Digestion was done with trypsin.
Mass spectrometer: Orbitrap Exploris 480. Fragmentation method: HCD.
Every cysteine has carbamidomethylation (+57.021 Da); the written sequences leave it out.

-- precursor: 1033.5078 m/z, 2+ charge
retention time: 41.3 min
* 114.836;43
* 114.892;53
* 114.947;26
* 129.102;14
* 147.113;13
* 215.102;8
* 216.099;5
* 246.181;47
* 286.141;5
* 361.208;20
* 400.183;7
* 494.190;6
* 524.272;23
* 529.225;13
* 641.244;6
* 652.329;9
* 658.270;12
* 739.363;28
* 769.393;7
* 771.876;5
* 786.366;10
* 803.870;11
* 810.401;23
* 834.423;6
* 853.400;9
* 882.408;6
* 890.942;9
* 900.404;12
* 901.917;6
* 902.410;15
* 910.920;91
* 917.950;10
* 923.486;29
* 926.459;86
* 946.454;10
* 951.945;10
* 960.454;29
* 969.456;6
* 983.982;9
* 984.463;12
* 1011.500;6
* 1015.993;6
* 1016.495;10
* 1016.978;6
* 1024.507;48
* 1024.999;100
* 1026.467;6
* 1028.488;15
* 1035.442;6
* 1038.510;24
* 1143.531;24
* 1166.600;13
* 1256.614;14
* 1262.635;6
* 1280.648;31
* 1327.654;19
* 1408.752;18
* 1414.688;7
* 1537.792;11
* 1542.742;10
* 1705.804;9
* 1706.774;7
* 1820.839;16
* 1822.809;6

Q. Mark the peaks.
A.
y1: 147.113
y2: 246.181
y3: 361.208
y4: 524.272
y5: 652.329
y6: 739.363
y7: 810.401
y8: 923.486
y9: 1038.510
y10: 1166.600
y11: 1280.648
y12: 1408.752
y13: 1537.792
y13^2: 769.393
y15^2: 890.942
y16^2: 926.459
y17^2: 983.982
b2: 215.102
b3: 286.141
b4: 400.183
b5: 529.225
b6: 658.270
b7: 786.366
b8: 900.404
b10: 1143.531
b11: 1256.614
b12: 1327.654
b13: 1414.688
b14: 1542.742
b14^2: 771.876
b15: 1705.804
b15^2: 853.400
b16: 1820.839
b16^2: 910.920
b17^2: 960.454
y1-H2O: 129.102
y11-H2O: 1262.635
y16-NH3^2: 917.950
b6-NH3: 641.244
b16-H2O^2: 901.917
b16-NH3^2: 902.410
b17-NH3^2: 951.945
p-H2O^2: 1024.507
p-NH3^2: 1024.999
int SQ: 216.099
int SQYD: 494.190

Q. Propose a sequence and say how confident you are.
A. VDANEEKNKDLASQYDVK, near certain

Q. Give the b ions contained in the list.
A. b2, b3, b4, b5, b6, b7, b8, b10, b11, b12, b13, b14, b15, b16 and b17.

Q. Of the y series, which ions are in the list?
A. y1, y2, y3, y4, y5, y6, y7, y8, y9, y10, y11, y12, y13, y15, y16 and y17.